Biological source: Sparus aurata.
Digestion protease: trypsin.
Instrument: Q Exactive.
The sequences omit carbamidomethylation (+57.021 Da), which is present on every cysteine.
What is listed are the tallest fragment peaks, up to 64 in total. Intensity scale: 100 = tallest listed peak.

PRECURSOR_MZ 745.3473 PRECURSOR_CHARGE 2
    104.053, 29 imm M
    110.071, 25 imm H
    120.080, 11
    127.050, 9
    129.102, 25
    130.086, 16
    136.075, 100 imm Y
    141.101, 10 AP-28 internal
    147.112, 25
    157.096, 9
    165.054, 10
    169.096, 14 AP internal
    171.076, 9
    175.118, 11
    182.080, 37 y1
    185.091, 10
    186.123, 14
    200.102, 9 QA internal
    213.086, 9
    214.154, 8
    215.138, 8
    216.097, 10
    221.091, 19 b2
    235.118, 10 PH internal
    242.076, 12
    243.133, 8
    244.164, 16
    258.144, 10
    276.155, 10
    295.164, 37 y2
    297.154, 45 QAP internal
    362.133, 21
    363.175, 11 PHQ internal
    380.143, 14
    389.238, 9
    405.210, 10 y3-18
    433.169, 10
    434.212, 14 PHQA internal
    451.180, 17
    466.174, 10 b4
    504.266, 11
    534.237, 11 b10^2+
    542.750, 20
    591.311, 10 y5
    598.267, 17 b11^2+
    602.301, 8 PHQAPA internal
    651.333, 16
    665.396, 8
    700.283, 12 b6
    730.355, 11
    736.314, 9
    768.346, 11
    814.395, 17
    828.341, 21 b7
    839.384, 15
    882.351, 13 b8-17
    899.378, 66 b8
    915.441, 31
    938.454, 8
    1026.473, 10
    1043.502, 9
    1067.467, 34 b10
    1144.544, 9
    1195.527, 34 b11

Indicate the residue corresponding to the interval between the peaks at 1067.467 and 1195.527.
They sit 128.060 apart, and that matches glutamine (Q) (residue mass 128.059).

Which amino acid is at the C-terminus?
Tyrosine, written Y.

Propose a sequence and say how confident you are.
  YGMNPHQAPAQLY (0.99)

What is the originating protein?
Bifunctional purine biosynthesis protein ATIC (ATIC, A0A671X2J0), residues 217 to 229.

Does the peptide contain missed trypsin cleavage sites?
None were missed.

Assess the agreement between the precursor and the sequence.
Using the theoretical m/z of 745.3483, one obtains an error of -1.3 ppm.